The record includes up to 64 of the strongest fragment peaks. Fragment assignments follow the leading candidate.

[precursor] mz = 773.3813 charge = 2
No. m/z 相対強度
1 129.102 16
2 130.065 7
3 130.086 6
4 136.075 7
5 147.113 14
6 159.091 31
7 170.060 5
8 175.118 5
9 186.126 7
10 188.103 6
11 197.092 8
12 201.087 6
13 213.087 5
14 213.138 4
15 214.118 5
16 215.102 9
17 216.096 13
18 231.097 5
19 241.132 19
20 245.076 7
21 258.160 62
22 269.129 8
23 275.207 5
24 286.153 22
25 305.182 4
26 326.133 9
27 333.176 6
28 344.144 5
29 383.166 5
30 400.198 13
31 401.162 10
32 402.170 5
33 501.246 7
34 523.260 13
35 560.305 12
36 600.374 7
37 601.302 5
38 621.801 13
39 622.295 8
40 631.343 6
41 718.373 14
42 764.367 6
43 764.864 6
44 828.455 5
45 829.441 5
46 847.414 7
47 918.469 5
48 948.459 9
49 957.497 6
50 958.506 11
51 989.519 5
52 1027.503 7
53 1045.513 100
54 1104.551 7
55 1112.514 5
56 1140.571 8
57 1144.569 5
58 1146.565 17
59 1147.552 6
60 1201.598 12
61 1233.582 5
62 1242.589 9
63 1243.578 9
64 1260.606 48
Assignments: y1 = 147.113 | y3 = 333.176 | y6 = 560.305 | y7 = 631.343 | y8 = 718.373 | y9 = 847.414 | y10 = 948.459 | y11 = 1045.513 | y11++ = 523.260 | y12 = 1146.565 | y13 = 1260.606 | b2 = 286.153 | b3 = 400.198 | b4 = 501.246 | y1-H2O = 129.102 | y1-NH3 = 130.086 | y11-H2O = 1027.503 | y13-H2O = 1242.589 | y13-NH3 = 1243.578 | y13-H2O++ = 621.801 | y13-NH3++ = 622.295 | b3-NH3 = 383.166 | a2 = 258.160 | p-H2O++ = 764.367 | p-NH3++ = 764.864 | internal NT-CO = 188.103 | internal TE-H2O = 213.087 | internal VN = 214.118 | internal NT = 216.096 | internal TE = 231.097 | imm(W) = 159.091
Candidate: WVNTPTESAGGLGEK
Chance of being right: 99%
PTMs: none
Elemental formula: C67H104N18O24
Calculated monoisotopic mass: 1544.7471 Da
Backbone bonds with an ion: 10 of 14
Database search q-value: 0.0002
Residues whose order the peaks leave open: W1-V2, G10-L12, G13-E14

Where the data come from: The proteins underwent trypsin digestion. Fragment ions were generated by HCD.